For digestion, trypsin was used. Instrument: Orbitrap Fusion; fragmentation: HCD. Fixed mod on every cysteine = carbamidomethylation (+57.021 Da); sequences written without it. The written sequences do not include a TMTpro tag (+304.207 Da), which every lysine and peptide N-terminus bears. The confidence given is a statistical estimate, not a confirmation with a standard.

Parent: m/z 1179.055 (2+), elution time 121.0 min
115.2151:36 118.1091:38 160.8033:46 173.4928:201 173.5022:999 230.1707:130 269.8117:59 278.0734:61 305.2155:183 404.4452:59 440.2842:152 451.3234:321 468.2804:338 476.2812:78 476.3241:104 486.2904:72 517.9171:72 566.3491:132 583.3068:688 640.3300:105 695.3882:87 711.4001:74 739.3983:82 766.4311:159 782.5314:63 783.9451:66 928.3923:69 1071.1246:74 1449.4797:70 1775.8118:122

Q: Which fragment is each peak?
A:
451.3234	y(1) +K
566.3491	y(2) +D
695.3882	y(3) +E
766.4311	y(4) +A
468.2804	b(1) +Y
583.3068	b(2) +N[Deamidated]
640.3300	b(3) +G
739.3983	b(4) +V
440.2842	a(1)
711.4001	a(4)
305.2155	cleaved tag

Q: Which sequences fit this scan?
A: YN[Deamidated]GVFQECCQAEDK (confidence 99%)